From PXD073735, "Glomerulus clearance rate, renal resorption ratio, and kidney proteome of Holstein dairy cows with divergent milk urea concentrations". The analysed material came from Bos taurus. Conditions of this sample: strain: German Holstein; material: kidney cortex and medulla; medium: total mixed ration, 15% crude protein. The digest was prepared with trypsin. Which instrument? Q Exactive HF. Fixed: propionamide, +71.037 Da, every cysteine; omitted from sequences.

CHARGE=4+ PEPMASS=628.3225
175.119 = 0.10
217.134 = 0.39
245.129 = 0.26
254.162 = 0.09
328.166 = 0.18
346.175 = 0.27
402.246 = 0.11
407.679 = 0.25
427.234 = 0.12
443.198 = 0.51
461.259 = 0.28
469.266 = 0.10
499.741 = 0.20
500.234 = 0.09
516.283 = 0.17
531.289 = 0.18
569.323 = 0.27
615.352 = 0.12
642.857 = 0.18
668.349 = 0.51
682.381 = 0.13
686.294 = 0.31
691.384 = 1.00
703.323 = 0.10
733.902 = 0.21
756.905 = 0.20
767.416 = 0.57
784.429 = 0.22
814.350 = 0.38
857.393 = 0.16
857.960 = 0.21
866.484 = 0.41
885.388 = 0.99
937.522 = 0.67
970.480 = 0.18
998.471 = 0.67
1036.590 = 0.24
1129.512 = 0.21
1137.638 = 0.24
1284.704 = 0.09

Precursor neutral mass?
2509.261 Da; that is (m/z − 1.00728) times 4.

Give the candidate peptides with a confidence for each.
RPEMGDQALMPFTVAVVHEVQR (confident)

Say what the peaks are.
y(1) +R = 175.119; y(3) +VQ = 402.246; y(4) +E = 531.289; y(5) +H = 668.349; y(6) +V = 767.416; y(7) +V = 866.484; y(8) +A = 937.522; y(8)²⁺ = 469.266; y(9) +V = 1036.590; y(10) +T = 1137.638; y(10)²⁺ = 569.323; y(11) +F = 1284.704; y(11)²⁺ = 642.857; y(12)²⁺ +P = 691.384; y(12)³⁺ = 461.259; y(13)²⁺ +M = 756.905; b(2) +RP = 254.162; b(6) = 686.294; b(7) +Q = 814.350; b(7)²⁺ = 407.679; b(8) +A = 885.388; b(8)²⁺ = 443.198; b(9) +L = 998.471; b(9)²⁺ = 499.741; b(10) +M = 1129.512; y(12)-H2O²⁺ = 682.381; a(8) = 857.393; a(9) = 970.480; int PF-CO = 217.134; int PF = 245.129; int PFT-H2O = 328.166; int PFT = 346.175; int PFTVA = 516.283; int PFTVAV = 615.352

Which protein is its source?
Cytochrome P450 2D14 (CYP2D14, Q01361), residues 347 to 368 (not unique: other genes encoding it, 2).

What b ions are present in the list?
b2, b6, b7, b8, b9 and b10.

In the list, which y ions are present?
y1, y3, y4, y5, y6, y7, y8, y9, y10, y11, y12 and y13.

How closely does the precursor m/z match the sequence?
We calculate m/z 628.3215, so the error is +1.6 ppm.